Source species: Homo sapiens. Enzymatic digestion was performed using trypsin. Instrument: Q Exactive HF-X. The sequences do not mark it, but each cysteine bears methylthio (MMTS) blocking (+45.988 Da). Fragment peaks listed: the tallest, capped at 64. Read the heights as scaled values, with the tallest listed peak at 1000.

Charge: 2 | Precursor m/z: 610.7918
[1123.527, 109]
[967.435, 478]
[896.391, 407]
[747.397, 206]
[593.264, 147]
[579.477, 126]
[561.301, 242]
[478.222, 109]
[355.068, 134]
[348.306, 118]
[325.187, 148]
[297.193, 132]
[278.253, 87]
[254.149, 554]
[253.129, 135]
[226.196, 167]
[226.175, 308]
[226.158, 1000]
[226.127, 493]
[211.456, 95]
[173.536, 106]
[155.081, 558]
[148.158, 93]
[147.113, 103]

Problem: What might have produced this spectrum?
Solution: PGVACSVSQAQK (near certain)

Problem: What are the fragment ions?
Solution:
147.113	y1
155.081	b2
226.158	a3
254.149	b3
297.193	a4
325.187	b4
561.301	y5
747.397	y7
896.391	y8
967.435	y9
1123.527	y11